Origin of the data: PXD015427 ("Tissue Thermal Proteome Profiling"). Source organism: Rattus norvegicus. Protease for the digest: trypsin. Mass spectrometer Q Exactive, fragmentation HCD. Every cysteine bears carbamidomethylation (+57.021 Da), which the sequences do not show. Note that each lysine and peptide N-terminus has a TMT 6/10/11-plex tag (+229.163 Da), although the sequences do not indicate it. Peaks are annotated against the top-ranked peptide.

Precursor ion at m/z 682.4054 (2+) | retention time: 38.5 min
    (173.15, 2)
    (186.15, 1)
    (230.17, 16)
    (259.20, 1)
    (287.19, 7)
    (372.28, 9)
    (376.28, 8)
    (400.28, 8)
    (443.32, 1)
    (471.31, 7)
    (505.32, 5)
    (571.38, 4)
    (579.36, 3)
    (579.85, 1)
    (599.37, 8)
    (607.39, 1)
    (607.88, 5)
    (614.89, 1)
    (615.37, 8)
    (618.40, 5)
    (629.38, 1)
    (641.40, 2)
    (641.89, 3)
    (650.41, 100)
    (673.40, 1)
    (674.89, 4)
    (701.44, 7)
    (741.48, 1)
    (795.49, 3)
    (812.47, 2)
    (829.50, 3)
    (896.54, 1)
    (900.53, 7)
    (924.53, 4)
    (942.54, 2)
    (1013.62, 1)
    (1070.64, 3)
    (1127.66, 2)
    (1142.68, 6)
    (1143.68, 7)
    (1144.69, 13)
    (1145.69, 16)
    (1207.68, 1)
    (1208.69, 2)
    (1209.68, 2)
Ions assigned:
- intact tag, 230.17
- a1, 259.20
- b1, 287.19
- a2, 372.28
- y1, 376.28
- b2, 400.28
- a3, 443.32
- b3, 471.31
- y2, 505.32
- a4, 571.38
- b4, 599.37
- y3, 618.40
- precursor-CH4SO++, 650.41
- precursor-H2O++, 673.40
- y4-CH4SO, 701.44
- b6-CH4SO, 795.49
- y5-CH4SO, 829.50
- y6-CH4SO, 900.53
- b7-CH4SO, 924.53
- y7-CH4SO, 1013.62
Candidate: GIAQM[+15.9949]LEK
Confidence in the match: 0.99
Alternative assignments: none found
Chemical formula: C54[13C]8H108N12[15N]2O17S | Calculated monoisotopic mass: 1362.7947 Da | Precursor error: +1.2 ppm | Explained intensity: 69% | Bonds covered: 7 of 7 | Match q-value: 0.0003 | Neutral mass: 1362.796 Da